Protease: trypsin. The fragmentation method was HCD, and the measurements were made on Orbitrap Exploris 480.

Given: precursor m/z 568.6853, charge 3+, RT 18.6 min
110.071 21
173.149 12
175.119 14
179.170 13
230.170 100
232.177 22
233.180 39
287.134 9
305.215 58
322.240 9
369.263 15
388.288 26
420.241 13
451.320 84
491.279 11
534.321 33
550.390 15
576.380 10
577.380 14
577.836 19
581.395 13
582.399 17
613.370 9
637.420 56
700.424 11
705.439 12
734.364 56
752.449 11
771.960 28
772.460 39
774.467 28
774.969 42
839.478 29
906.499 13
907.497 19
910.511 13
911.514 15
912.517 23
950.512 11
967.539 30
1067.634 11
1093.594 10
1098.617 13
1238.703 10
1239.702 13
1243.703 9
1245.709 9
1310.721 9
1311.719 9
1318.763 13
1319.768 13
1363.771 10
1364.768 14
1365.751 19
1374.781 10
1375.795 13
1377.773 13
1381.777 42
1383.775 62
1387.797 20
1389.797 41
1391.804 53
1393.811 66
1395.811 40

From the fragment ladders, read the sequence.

Precursor m/z 568.6853 at 3+ works out to 1703.034 Da neutral mass.

Reading the y ions from the C-terminus, with water plus a proton (19.018) as the start:
y1 451.320: +432.302 = K(+304.21)
y2 550.390: +99.070 = V
y3 637.420: +87.030 = S
y4 752.449: +115.029 = D
y5 839.478: +87.029 = S
y6 967.539: +128.061 = Q
Step from the final y ion to the whole peptide (MH+): 736.50 = K(+304.21) with the terminal +304.21

(+304.21)-K(+304.21)QSDSVK(+304.21) is the matched peptide, and its calculated mass is 1703.040 Da.

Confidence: 99%
Fragment matches:
451.32	y1
550.39	y2
637.42	y3
752.45	y4
839.48	y5
420.24	y5^2
967.54	y6
369.26	b1^2
1067.63	b4
534.32	b4^2
577.84	b5^2
950.51	y6-17
305.22	whole tag